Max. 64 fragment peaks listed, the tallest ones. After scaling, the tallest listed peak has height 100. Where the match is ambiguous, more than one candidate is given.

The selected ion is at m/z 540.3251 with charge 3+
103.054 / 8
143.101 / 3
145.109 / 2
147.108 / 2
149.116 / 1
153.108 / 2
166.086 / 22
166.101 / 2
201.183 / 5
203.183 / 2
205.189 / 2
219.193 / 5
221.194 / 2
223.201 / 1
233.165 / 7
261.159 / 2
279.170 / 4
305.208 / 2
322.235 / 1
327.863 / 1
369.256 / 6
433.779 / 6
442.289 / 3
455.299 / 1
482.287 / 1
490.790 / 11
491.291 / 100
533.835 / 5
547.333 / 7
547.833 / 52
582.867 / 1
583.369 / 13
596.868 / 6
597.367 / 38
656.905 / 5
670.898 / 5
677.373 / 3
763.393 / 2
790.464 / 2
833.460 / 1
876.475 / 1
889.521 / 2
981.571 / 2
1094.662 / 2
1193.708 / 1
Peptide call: [+304.2054]-K[+304.2054]EDLVFIF
Conf.: very strong, 99%
Precursor error: -3.5 ppm
Matched intensity: 69%
Bonds covered: 7 of 7
Precursor neutral mass: 1617.953 Da
Order taken from the database: none
Peak labels:
103.054 / 8 (unassigned)
143.101 / 3 (unassigned)
145.109 / 2 (unassigned)
147.108 / 2 (unassigned)
149.116 / 1 (unassigned)
153.108 / 2 (unassigned)
166.086 / 22 (y1)
166.101 / 2 (unassigned)
201.183 / 5 (unassigned)
203.183 / 2 (unassigned)
205.189 / 2 (unassigned)
219.193 / 5 (unassigned)
221.194 / 2 (unassigned)
223.201 / 1 (unassigned)
233.165 / 7 (unassigned)
261.159 / 2 (y2-H2O)
279.170 / 4 (y2)
305.208 / 2 (whole tag)
322.235 / 1 (unassigned)
327.863 / 1 (unassigned)
369.256 / 6 (b1++)
433.779 / 6 (b2++)
442.289 / 3 (unassigned)
455.299 / 1 (unassigned)
482.287 / 1 (b3-H2O++)
490.790 / 11 (unassigned)
491.291 / 100 (b3++)
533.835 / 5 (unassigned)
547.333 / 7 (unassigned)
547.833 / 52 (b4++)
582.867 / 1 (unassigned)
583.369 / 13 (unassigned)
596.868 / 6 (unassigned)
597.367 / 38 (b5++)
656.905 / 5 (unassigned)
670.898 / 5 (b6++)
677.373 / 3 (unassigned)
763.393 / 2 (unassigned)
790.464 / 2 (unassigned)
833.460 / 1 (unassigned)
876.475 / 1 (unassigned)
889.521 / 2 (unassigned)
981.571 / 2 (b3)
1094.662 / 2 (b4)
1193.708 / 1 (b5)

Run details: Enzyme used for proteolysis: trypsin. The data come from Q Exactive.